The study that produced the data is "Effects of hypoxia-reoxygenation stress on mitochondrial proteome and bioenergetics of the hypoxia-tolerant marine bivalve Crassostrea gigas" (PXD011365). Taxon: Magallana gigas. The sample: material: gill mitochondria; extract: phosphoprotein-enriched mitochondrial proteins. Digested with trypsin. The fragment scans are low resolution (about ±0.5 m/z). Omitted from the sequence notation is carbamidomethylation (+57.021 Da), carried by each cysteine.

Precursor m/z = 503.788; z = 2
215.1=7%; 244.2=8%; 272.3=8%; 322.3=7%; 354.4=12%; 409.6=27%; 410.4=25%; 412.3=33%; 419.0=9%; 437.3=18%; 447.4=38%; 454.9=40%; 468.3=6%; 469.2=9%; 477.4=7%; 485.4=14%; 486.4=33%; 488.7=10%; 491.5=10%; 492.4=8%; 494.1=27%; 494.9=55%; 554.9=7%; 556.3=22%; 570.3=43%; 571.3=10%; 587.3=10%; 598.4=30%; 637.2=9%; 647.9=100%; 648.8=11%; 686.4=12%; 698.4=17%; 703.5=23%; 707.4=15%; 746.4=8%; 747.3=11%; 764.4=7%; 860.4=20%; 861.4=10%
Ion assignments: 570.3 y5, 707.4 y6, 354.4 y6++, 419.0 y7++, 447.4 y8++, 437.3 b4, 747.3 b7, 860.4 b8, 272.3 a3, 494.9 parent-H2O++, 571.3 y5 iso1, 861.4 b8 iso1
Suggested sequence: IGEHPNVLK (near certain)
Monoisotopic mass: 1005.5607 Da
Cleavages seen: 6 of 8
Residues the ladder does not order: P5-V7